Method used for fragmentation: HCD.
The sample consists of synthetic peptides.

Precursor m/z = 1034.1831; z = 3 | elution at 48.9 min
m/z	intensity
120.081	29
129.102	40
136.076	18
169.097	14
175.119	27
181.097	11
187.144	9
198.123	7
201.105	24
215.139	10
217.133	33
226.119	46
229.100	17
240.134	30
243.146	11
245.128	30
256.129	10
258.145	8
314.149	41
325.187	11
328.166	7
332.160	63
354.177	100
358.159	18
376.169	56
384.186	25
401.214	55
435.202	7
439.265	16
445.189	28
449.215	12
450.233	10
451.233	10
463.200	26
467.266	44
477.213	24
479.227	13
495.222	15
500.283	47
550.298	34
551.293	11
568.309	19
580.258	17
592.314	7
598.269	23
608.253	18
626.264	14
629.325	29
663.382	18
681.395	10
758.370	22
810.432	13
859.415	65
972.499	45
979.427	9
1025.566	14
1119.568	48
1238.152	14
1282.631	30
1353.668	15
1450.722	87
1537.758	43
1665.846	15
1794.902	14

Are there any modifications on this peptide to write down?
Negative.

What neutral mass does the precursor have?
It comes to 3099.527 Da, via (m/z − 1.00728) × 3.

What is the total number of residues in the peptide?
It has 26 residues.

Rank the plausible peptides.
MPFSYPQQITIEKSPAYFITEEVPER - 0.99

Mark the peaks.
175.12 is y1, 401.21 is y3, 500.28 is y4, 629.33 is y5, 758.37 is y6, 859.42 is y7, 972.50 is y8, 1119.57 is y9, 1282.63 is y10, 1353.67 is y11, 1450.72 is y12, 1537.76 is y13, 1665.85 is y14, 1794.90 is y15, 1238.15 is y21^2, 229.10 is b2, 376.17 is b3, 463.20 is b4, 626.26 is b5, 979.43 is b8, 384.19 is y3-NH3, 358.16 is b3-H2O, 445.19 is b4-H2O, 608.25 is b5-H2O, 201.11 is a2, 598.27 is a5, 169.10 is internal PA, 187.14 is internal IT-CO, 198.12 is internal PQ-CO, 215.14 is internal IT, 217.13 is internal PF-CO, 226.12 is internal PQ, 240.13 is internal EK-H2O, 245.13 is internal PF, 256.13 is internal SPA, 258.15 is internal EK, 314.15 is internal PFS-H2O, 332.16 is internal PFS, 354.18 is internal PQQ, 479.23 is internal PAYF, 495.22 is internal PFSY, 568.31 is internal PQQIT, 592.31 is internal PAYFI, 681.40 is internal PQQITI, 120.08 is imm(F), 136.08 is imm(Y)

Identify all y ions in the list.
y1, y3, y4, y5, y6, y7, y8, y9, y10, y11, y12, y13, y14, y15 and y21.

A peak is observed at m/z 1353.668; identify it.
That's y11 at m/z 1353.668, in other words the last 11 residues (AYFITEEVPER), charge 1+.